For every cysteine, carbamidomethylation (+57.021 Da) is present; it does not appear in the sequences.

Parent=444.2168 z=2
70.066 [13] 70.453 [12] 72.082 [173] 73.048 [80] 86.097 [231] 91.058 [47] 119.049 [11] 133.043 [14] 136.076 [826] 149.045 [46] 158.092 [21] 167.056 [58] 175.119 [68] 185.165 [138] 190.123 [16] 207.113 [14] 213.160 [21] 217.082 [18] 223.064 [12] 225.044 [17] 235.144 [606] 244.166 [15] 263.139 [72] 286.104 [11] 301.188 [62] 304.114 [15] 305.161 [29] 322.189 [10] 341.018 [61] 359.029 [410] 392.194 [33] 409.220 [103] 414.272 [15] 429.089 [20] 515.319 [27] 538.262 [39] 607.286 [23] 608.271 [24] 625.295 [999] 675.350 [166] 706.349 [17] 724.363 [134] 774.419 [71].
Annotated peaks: [(175.12, "y1"), (322.19, "y2"), (409.22, "y3"), (538.26, "y4"), (625.30, "y5"), (724.36, "y6"), (263.14, "b2"), (158.09, "y1-NH3"), (305.16, "y2-NH3"), (392.19, "y3-NH3"), (607.29, "y5-H2O"), (608.27, "y5-NH3"), (706.35, "y6-H2O"), (235.14, "a2"), (217.08, "SE internal"), (286.10, "SES-H2O internal"), (304.11, "SES internal"), (72.08, "imm V"), (136.08, "imm Y")]
Best candidate: YVSESFR, 99%
PTMs: none
Molecular formula: C40H58N10O13
Monoisotopic mass: 886.4185 Da
Explained intensity: 67%
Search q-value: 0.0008
Residues whose order the peaks leave open: none

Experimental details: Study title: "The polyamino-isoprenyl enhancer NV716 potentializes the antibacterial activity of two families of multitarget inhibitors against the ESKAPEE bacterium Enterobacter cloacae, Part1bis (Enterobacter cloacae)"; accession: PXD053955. Organism(s): Enterobacter cloacae. Digestion: trypsin. Measurements were performed with Q Exactive Plus as the instrument. Fragments with a clear isotope pattern were recalculated as singly charged ions.